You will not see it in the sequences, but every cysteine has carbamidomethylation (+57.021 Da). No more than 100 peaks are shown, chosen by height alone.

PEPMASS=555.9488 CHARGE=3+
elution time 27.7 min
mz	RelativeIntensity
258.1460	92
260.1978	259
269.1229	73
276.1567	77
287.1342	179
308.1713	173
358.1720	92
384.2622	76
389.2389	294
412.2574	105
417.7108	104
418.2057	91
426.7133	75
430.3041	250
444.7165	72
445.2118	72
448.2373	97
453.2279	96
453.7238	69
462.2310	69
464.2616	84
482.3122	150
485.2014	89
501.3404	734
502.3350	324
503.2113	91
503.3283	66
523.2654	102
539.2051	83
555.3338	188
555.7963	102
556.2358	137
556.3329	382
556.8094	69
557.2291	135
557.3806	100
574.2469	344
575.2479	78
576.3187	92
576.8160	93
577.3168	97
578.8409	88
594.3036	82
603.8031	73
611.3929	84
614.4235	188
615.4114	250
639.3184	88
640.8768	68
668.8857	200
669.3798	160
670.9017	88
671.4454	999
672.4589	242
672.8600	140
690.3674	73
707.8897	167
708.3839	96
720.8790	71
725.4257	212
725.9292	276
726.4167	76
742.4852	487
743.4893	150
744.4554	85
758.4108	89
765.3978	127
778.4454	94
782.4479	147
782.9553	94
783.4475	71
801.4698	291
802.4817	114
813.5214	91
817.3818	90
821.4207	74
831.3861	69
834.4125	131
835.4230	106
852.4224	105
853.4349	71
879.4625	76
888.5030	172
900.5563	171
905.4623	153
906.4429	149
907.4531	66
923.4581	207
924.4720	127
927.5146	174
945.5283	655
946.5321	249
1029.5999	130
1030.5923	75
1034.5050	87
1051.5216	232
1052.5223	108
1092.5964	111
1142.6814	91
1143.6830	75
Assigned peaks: 276.1567 is y2 | 389.2389 is y3 | 502.3350 is y4 | 615.4114 is y5 | 744.4554 is y6 | 801.4698 is y7 | 888.5030 is y8 | 945.5283 is y9 | 1092.5964 is y10 | 503.2113 is b5 | 574.2469 is b6 | 258.1460 is y2-H2O | 927.5146 is y9-H2O | 464.2616 is y9-H2O 2+ | 485.2014 is b5-H2O | 269.1229 is int. ATN-H2O | 287.1342 is int. ATN | 358.1720 is int. ATNA | 575.2479 is b6 isotope | 946.5321 is y9 isotope
Best hit: SEATNAFGSGELILEK (0.99)
Bond coverage: 10 of 15; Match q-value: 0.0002; Protein: Acetyl-CoA carboxylase, biotin carboxylase (accC, Q1DG58); Residues: 188-203; Residues whose order the peaks leave open: S1-N5, E15-K16
Apparently also in the isolation window: TNIGHLESAAGIAGIIK (3+), giving 260.1978 is y2 | 430.3041 is y4 | 501.3404 is y5 | 523.2654 is b5 | 614.4235 is y6 | 671.4454 is y7 | 742.4852 is y8 | 813.5214 is y9 | 852.4224 is b8 | 900.5563 is y10 | 923.4581 is b9 | 1029.5999 is y11 | 1051.5216 is b11 | 1142.6814 is y12

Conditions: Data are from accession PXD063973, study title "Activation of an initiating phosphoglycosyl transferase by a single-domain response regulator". Material from Myxococcus xanthus DK 1622 was analysed. The sample: strain: DK1622 background; material: cells. Cleavage enzyme: trypsin. Instrument: Orbitrap Exploris 480, HCD.